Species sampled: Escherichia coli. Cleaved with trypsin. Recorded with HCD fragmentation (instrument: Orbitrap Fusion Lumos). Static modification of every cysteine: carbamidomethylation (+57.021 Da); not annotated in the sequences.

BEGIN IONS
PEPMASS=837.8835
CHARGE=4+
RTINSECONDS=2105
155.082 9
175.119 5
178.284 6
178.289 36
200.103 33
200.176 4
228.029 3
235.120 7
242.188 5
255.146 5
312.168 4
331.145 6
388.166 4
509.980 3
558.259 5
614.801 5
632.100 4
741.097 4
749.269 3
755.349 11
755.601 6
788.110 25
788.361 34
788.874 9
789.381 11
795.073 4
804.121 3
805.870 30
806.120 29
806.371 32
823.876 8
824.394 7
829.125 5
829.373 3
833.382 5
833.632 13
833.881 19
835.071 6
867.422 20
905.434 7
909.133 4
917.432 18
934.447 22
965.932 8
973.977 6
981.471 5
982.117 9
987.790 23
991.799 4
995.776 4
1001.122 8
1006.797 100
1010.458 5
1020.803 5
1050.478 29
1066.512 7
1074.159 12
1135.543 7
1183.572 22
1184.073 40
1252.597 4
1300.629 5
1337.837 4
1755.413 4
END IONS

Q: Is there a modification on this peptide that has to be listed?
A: Modifications to report: none.

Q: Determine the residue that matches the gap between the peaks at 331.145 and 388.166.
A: Gap 57.021: glycine (G), residue mass 57.021.

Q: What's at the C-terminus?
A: Arginine (R).

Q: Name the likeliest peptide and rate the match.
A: GAAMGCSNPHPHGQIWANSFLPNEAEREDR
Estimated confidence: 99%
Next best: none close

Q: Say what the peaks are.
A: 175.12 (y1); 200.10 (b3); 235.12 (int(PH)); 331.15 (b4); 388.17 (b5); 558.26 (y9^2); 614.80 (y10^2); 749.27 (b8); 788.11 (y27^4); 788.36 (y27^4+i); 788.87 (y13^2); 789.38 (y20^3); 805.87 (y28^4); 806.12 (y28^4+i); 806.37 (y28^4+2i); 824.39 (y14^2); 833.38 (precursor-18^4); 833.63 (precursor-17^4); 833.88 (precursor-17^4+i); 835.07 (y21^3); 867.42 (y22^3); 905.43 (y23^3); 917.43 (y15^2); 934.45 (y24^3); 973.98 (y16^2); 987.79 (y25^3); 1006.80 (y26^3); 1050.48 (y27^3); 1066.51 (y18^2); 1074.16 (y28^3); 1183.57 (y20^2); 1184.07 (y20^2+i); 1300.63 (y22^2)